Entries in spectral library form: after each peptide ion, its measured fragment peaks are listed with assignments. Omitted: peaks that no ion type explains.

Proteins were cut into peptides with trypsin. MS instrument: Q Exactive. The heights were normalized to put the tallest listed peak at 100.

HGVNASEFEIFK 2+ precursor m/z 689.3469
Masse 101.108, Int. 1.8 "Imm-K"
Masse 102.056, Int. 11.0 "Imm-E"
Masse 110.072, Int. 100.0 "Imm-H"
Masse 120.082, Int. 67.2 "Imm-F"
Masse 129.103, Int. 39.8 "y1-H2O"
Masse 130.087, Int. 19.7 "y1-NH3"
Masse 147.113, Int. 30.7 "y1"
Masse 167.093, Int. 8.3 "a2"
Masse 195.088, Int. 47.5 "b2"
Masse 199.072, Int. 1.8 "internal SE-H2O"
Masse 215.139, Int. 3.2 "internal EI-CO"
Masse 217.082, Int. 1.8 "internal SE"
Masse 243.133, Int. 2.2 "internal EI"
Masse 276.146, Int. 18.8 "b3-H2O"
Masse 277.119, Int. 9.7 "internal EF"
Masse 294.155, Int. 6.2 "b3"
Masse 294.182, Int. 26.8 "y2"
Masse 408.200, Int. 6.1 "b4"
Masse 451.243, Int. 5.7 "a5"
Masse 479.238, Int. 7.3 "b5"
Masse 493.196, Int. 1.9 "internal SEFE"
Masse 536.303, Int. 2.1 "y4"
Masse 548.258, Int. 3.2 "b6-H2O"
Masse 566.273, Int. 1.8 "b6"
Masse 677.301, Int. 4.8 "b7-H2O"
Masse 678.287, Int. 6.1 "b7-NH3"
Masse 683.376, Int. 1.9 "y5"
Masse 695.315, Int. 26.4 "b7"
Masse 814.386, Int. 2.5 "a8"
Masse 842.380, Int. 11.9 "b8"
Masse 943.423, Int. 3.4 "a9"
Masse 953.406, Int. 3.2 "b9-H2O"
Masse 970.500, Int. 2.0 "y8"
Masse 971.421, Int. 36.8 "b9"
Match confidence: confident, 99%

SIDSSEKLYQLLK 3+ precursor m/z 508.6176
Masse 101.071, Int. 6.0 "Imm-Q"
Masse 102.056, Int. 3.5 "Imm-E"
Masse 130.087, Int. 19.7 "y1-NH3"
Masse 136.076, Int. 16.0 "Imm-Y"
Masse 147.113, Int. 20.9 "y1"
Masse 157.061, Int. 2.5 "internal SS-H2O"
Masse 173.129, Int. 100.0 "a2"
Masse 175.072, Int. 7.6 "internal SS"
Masse 185.056, Int. 3.8 "internal DS-H2O"
Masse 189.088, Int. 2.1 "internal SE-CO"
Masse 199.072, Int. 1.6 "internal SE-H2O"
Masse 201.124, Int. 8.4 "b2"
Masse 203.067, Int. 4.7 "internal DS"
Masse 217.083, Int. 1.6 "internal SE"
Masse 242.149, Int. 1.3 "internal QL"
Masse 260.198, Int. 8.3 "y2"
Masse 292.131, Int. 5.4 "internal YQ"
Masse 298.141, Int. 4.1 "b3-H2O"
Masse 373.281, Int. 3.0 "y3"
Masse 405.216, Int. 9.1 "internal LYQ"
Masse 419.142, Int. 1.4 "internal DSSE"
Masse 501.344, Int. 1.2 "y4"
Masse 518.299, Int. 1.4 "internal LYQL"
Masse 664.404, Int. 5.3 "y5"
Masse 777.486, Int. 8.5 "y6"
Match confidence: confident, 99%

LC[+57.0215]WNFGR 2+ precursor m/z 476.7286
Masse 112.087, Int. 3.3 "Imm-R-NH3"
Masse 120.081, Int. 11.8 "Imm-F"
Masse 133.043, Int. 10.2 "Imm-C(cam)"
Masse 158.093, Int. 8.2 "y1-NH3"
Masse 175.120, Int. 18.5 "y1"
Masse 215.114, Int. 5.3 "y2-NH3"
Masse 232.141, Int. 9.5 "y2"
Masse 246.128, Int. 8.5 "a2"
Masse 274.123, Int. 9.9 "b2"
Masse 301.131, Int. 7.1 "internal WN"
Masse 319.123, Int. 13.1 "internal C[+57.0215]W-CO"
Masse 347.119, Int. 4.2 "internal C[+57.0215]W"
Masse 362.183, Int. 8.8 "y3-NH3"
Masse 379.210, Int. 11.8 "y3"
Masse 461.159, Int. 5.3 "internal C[+57.0215]WN"
Masse 493.254, Int. 40.4 "y4"
Masse 662.309, Int. 7.4 "y5-NH3"
Masse 679.333, Int. 100.0 "y5"
Masse 839.365, Int. 44.1 "y6"
Match confidence: confident, 99%

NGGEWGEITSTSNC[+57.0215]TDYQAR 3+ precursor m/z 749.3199
Masse 101.071, Int. 10.8 "Imm-Q"
Masse 102.056, Int. 18.2 "Imm-E"
Masse 115.050, Int. 6.6 "internal GG"
Masse 133.043, Int. 16.5 "Imm-C(cam)"
Masse 136.076, Int. 20.6 "Imm-Y"
Masse 155.045, Int. 5.9 "b2-NH3"
Masse 159.092, Int. 50.9 "Imm-W"
Masse 161.091, Int. 8.6 "internal TS-CO"
Masse 171.076, Int. 23.0 "internal TS-H2O"
Masse 175.119, Int. 54.3 "y1"
Masse 187.072, Int. 24.1 "internal GE"
Masse 189.087, Int. 14.9 "internal TS"
Masse 197.130, Int. 8.1 "internal IT-H2O"
Masse 202.082, Int. 6.7 "internal SN"
Masse 212.066, Int. 11.6 "b3-NH3"
Masse 215.139, Int. 43.2 "internal IT"
Masse 229.094, Int. 24.7 "b3"
Masse 246.157, Int. 29.3 "y2"
Masse 341.107, Int. 7.9 "b4-NH3"
Masse 357.189, Int. 6.0 "y3-NH3"
Masse 358.136, Int. 23.3 "b4"
Masse 373.149, Int. 30.0 "internal GEW"
Masse 374.215, Int. 20.2 "y3"
Masse 486.236, Int. 5.6 "internal WGEI"
Masse 537.278, Int. 100.0 "y4"
Masse 544.209, Int. 6.0 "b5"
Masse 584.211, Int. 5.3 "b6-NH3"
Masse 601.235, Int. 5.9 "b6"
Masse 652.301, Int. 53.0 "y5"
Masse 713.253, Int. 15.4 "b7-NH3"
Masse 730.279, Int. 19.0 "b7"
Masse 753.356, Int. 85.5 "y6"
Masse 913.383, Int. 49.3 "y7"
Masse 1027.425, Int. 43.5 "y8"
Masse 1097.437, Int. 10.9 "y9-NH3"
Masse 1114.460, Int. 44.9 "y9"
Masse 1215.496, Int. 11.8 "y10"
Masse 1302.538, Int. 15.6 "y11"
Match confidence: confident, 99%

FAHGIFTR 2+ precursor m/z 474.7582
Masse 110.072, Int. 100.0 "Imm-H"
Masse 112.087, Int. 3.1 "Imm-R-NH3"
Masse 120.081, Int. 54.5 "Imm-F"
Masse 143.118, Int. 1.7 "internal GI-CO"
Masse 158.093, Int. 6.4 "y1-NH3"
Masse 167.093, Int. 1.8 "internal HG-CO"
Masse 171.113, Int. 1.5 "internal GI"
Masse 175.119, Int. 17.2 "y1"
Masse 181.109, Int. 3.2 "internal AH-CO"
Masse 191.118, Int. 7.4 "a2"
Masse 195.089, Int. 14.9 "internal HG"
Masse 209.104, Int. 11.1 "internal AH"
Masse 219.113, Int. 1.2 "b2"
Masse 221.129, Int. 2.7 "internal FT-CO"
Masse 249.123, Int. 4.5 "internal FT"
Masse 259.141, Int. 9.1 "y2-NH3"
Masse 266.125, Int. 2.9 "internal AHG"
Masse 276.167, Int. 2.6 "y2"
Masse 308.172, Int. 3.4 "internal HGI"
Masse 318.181, Int. 1.4 "internal GIF"
Masse 338.161, Int. 5.2 "b3-H2O"
Masse 356.172, Int. 5.4 "b3"
Masse 356.700, Int. 1.8 "y6-H2O 2+"
Masse 401.221, Int. 1.3 "y7 2+"
Masse 406.211, Int. 7.9 "y3-NH3"
Masse 413.193, Int. 1.3 "b4"
Masse 423.237, Int. 8.4 "y3"
Masse 455.239, Int. 1.1 "internal HGIF"
Masse 536.323, Int. 12.7 "y4"
Masse 576.316, Int. 3.0 "y5-NH3"
Masse 593.342, Int. 81.9 "y5"
Masse 730.399, Int. 51.0 "y6"
Masse 801.428, Int. 2.2 "y7"
Match confidence: confident, 99%